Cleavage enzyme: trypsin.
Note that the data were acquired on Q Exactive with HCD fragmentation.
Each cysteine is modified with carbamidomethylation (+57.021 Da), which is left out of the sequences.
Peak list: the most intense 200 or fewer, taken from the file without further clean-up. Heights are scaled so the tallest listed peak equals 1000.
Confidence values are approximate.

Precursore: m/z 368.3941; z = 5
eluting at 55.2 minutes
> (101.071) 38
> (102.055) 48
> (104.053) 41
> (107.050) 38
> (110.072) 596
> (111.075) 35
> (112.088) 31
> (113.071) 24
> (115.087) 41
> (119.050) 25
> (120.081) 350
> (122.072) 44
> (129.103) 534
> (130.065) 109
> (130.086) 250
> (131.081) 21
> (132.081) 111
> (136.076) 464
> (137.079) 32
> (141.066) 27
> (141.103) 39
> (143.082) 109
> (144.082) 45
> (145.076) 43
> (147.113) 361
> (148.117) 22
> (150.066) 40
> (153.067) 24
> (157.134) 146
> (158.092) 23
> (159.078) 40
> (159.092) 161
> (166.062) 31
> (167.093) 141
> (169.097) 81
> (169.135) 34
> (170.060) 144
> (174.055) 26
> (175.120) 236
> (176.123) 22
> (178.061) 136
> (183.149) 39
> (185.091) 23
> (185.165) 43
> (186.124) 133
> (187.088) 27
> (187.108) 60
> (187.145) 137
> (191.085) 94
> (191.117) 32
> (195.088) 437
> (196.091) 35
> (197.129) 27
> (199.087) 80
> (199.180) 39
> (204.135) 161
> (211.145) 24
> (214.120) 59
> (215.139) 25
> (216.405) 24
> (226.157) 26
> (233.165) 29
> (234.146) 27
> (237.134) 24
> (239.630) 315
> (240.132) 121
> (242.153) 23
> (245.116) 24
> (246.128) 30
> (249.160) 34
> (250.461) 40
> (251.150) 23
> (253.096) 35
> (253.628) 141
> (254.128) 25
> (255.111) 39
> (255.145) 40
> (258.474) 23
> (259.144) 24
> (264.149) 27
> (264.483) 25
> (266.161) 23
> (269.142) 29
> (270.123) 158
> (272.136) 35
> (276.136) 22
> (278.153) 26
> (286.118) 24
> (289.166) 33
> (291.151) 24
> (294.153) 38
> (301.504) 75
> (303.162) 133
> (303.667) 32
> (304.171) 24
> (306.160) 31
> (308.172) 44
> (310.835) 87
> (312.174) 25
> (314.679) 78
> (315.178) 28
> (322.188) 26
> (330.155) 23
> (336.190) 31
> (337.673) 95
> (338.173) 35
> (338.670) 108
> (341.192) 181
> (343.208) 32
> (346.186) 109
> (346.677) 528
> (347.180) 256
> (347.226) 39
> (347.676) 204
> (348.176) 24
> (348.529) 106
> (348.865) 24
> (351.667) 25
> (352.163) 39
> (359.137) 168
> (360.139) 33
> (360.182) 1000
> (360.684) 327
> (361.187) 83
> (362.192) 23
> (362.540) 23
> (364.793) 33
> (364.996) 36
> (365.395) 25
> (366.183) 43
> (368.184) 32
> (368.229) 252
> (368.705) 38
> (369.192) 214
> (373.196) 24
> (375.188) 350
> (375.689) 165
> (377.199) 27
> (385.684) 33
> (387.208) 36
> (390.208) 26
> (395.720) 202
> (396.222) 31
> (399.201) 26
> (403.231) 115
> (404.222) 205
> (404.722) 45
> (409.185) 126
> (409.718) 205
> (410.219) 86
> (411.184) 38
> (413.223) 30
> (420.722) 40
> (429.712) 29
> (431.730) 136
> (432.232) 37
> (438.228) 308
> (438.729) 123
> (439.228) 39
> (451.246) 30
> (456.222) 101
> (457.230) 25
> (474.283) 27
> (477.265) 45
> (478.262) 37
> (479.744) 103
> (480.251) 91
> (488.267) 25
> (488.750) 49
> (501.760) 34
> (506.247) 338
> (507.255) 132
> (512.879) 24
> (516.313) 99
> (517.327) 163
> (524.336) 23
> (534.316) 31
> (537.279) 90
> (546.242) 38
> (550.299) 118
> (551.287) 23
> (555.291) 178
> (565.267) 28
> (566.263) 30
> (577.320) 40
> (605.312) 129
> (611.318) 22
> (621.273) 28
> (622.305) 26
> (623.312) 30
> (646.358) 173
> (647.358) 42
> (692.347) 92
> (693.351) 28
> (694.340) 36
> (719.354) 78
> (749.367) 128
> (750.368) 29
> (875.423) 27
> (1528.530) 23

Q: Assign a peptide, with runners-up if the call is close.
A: DRPHVNVGTIGHVDHGK
Chance of being right: 99%

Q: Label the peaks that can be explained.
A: H immonium = 110.072 | H immonium+i = 111.075 | R-17 immonium = 112.088 | y1-18 = 129.103 | y1-17 = 130.086 | int. GT-28 = 131.081 | int. GT-18 = 141.066 | y1 = 147.113 | y1+i = 148.117 | int. GT = 159.078 | int. GH-28 = 167.093 | y2-18 = 186.124 | y2-17 = 187.108 | int. TI-28 = 187.145 | int. GH = 195.088 | int. GH+i = 196.091 | int. TI-18 = 197.129 | y2 = 204.135 | int. VN = 214.120 | int. TI = 215.139 | int. HV = 237.134 | b4-17(2+) = 245.116 | y7(3+) = 250.461 | int. DH = 253.096 | b4(2+) = 253.628 | b4(2+)+i = 254.128 | b2-17 = 255.111 | y5-18(2+) = 269.142 | b2 = 272.136 | b5-18(2+) = 294.153 | b5(2+) = 303.162 | b5(2+)+i = 303.667 | b5(2+)+2i = 304.171 | int. IGH = 308.172 | y6-18(2+) = 337.673 | y6-18(2+)+i = 338.173 | y3 = 341.192 | y6(2+) = 346.677 | y6(2+)+i = 347.180 | b6-17(2+) = 351.667 | b3-17 = 352.163 | b6(2+) = 360.182 | b6(2+)+i = 360.684 | b6(2+)+2i = 361.187 | parent-18(5+) = 364.793 | parent-18(5+)+i = 364.996 | y7-18(2+) = 366.183 | y7(2+) = 375.188 | y7(2+)+i = 375.689 | int. GHVD = 409.185 | b7(2+) = 409.718 | b7(2+)+i = 410.219 | b8-17(2+) = 429.712 | y8(2+) = 431.730 | y8(2+)+i = 432.232 | b8(2+) = 438.228 | b8(2+)+i = 438.729 | b8(2+)+2i = 439.228 | y4 = 456.222 | y4+i = 457.230 | b9-18(2+) = 479.744 | b9(2+) = 488.750 | y10-18(2+) = 501.760 | b4 = 506.247 | b4+i = 507.255 | y5-18 = 537.279 | y11-18(2+) = 551.287 | y5 = 555.291 | a5 = 577.320 | b5 = 605.312 | y6 = 692.347 | y6+i = 693.351 | b6 = 719.354 | y7 = 749.367 | y7+i = 750.368

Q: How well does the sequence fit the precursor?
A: Against the calculated m/z of 368.3941, the error is -0.1 ppm.